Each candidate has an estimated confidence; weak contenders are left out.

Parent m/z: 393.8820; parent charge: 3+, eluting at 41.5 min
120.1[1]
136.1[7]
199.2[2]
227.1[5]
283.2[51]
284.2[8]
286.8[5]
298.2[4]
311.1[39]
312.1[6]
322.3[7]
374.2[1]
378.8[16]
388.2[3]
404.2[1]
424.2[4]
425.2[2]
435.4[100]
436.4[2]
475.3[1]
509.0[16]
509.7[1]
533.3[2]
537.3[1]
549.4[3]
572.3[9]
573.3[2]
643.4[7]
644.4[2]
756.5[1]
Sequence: YFLLAPHYR
Confidence in the match: 0.99
Next best: none found
Modified residues: none; Formula: C59H82N14O12; Precursor mass error: +0.4 ppm; Intensity explained: 85%; Cleavages seen: 5 of 8; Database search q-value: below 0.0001; Protein: Cysteine--tRNA ligase (cysS, U1GFK1); Protein's organism: Cutibacterium granulosum; Precursor neutral mass: 1178.624 Da
Ions assigned: Imm-F = 120.1, a2 = 283.2, y4^2+ = 286.8, b2 = 311.1, y5^2+ = 322.3, y6^2+ = 378.8, b3 = 424.2, b3 isotope = 425.2, y7^2+ = 435.4, y8^2+ = 509.0, b4 = 537.3, y4 = 572.3, y4 isotope = 573.3, y5 = 643.4, y5 isotope = 644.4, y6 = 756.5

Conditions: The biological source of the sample is Cutibacterium granulosum DSM 20700. Protease for the digest: trypsin. Fragmentation was carried out by CID, with Orbitrap Fusion Lumos as the instrument. The fragment scans are low resolution (about ±0.5 m/z).